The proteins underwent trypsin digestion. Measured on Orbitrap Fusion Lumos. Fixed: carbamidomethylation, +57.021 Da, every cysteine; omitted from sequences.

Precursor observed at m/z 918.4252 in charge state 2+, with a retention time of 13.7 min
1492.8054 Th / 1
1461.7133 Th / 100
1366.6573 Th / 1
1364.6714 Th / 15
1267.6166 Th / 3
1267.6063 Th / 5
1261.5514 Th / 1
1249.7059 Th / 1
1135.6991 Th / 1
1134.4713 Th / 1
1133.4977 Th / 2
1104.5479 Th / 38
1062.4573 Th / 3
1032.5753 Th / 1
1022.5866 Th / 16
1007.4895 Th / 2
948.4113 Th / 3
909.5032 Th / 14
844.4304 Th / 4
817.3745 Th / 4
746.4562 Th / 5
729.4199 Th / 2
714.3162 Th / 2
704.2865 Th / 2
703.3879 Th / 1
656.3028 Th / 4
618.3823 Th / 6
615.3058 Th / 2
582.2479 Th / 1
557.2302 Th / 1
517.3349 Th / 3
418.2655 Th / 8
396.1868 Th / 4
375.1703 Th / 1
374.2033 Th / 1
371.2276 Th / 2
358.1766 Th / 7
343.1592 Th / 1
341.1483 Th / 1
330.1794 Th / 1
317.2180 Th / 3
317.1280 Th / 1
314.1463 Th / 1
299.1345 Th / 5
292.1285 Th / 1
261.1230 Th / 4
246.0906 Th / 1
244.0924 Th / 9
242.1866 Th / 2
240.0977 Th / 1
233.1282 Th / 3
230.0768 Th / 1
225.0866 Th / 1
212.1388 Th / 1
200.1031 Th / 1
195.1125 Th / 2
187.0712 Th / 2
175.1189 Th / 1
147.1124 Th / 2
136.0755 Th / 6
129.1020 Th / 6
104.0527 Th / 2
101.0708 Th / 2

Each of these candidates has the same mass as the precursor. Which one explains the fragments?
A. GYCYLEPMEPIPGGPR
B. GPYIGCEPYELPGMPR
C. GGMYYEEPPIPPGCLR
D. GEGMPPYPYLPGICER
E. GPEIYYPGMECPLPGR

GEGMPPYPYLPGICER, choice D.

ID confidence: 99%
Explained peaks:
- 175.1189: y1
- 844.4304: y7
- 1007.4895: y8
- 1104.5479: y9
- 1267.6166: y10
- 1364.6714: y11
- 1461.7133: y12
- 187.0712: b2
- 244.0924: b3
- 714.3162: y6-NH3
- 195.1125: PP internal
- 233.1282: PY-CO internal
- 261.1230: PY internal
- 358.1766: PPY internal
- 104.0527: immonium M
- 136.0755: immonium Y
Another precursor seems to contribute: LKEEDMAMNAQQDNILYQTVTGLK/3 at m/z 918.45, with y1 147.1124, b2 242.1866, y3 317.2180, b3 371.2276, y4 418.2655, y5 517.3349, y6 618.3823, b7 817.3745, y8 909.5032, b8 948.4113, y9 1022.5866, b9 1062.4573, b10 1133.4977, y11 1249.7059, b11 1261.5514, y13 1492.8054